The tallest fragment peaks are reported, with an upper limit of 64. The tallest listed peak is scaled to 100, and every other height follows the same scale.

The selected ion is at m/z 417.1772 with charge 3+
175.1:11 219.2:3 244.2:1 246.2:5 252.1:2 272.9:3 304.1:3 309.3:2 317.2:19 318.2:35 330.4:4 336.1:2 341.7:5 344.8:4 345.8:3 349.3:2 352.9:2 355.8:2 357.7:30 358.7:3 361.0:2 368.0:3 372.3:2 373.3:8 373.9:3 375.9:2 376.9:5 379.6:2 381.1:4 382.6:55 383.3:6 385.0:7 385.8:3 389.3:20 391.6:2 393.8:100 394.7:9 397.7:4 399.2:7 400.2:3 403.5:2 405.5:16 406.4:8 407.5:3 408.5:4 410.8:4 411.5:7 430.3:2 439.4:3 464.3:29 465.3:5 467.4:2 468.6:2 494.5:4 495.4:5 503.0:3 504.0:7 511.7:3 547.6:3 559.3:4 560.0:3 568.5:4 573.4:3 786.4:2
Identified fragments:
175.1  y1 +R
246.2  y2 +A
317.2  y3 +A
464.3  y4 +F
439.4  y7^2 +FLD[+37.9469]
244.2  b2 +NE
373.3  b3 +E
393.8  b6^2 +FLD[+37.9469]
465.3  y4 isotope
Likeliest peptide: NEEFLDFAAR and a calcium ion in place of two protons (+37.947 Da), position not fixed by the fragments (very likely)
From protein: Uncharacterized protein (Tb06.4F7.230, Q586A6)
Taxon: Trypanosoma brucei
Measured neutral mass: 1248.510 Da

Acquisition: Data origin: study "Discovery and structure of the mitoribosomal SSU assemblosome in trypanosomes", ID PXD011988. The sample analysed here came from Trypanosoma brucei brucei TREU927. Sample details: strain: TREU927; material: affinity-purified mitoribosomal small subunit assembly intermediate. Digestion protease: trypsin. The instrument in this experiment was LTQ Orbitrap Elite. Fragment tolerance: 0.5 m/z.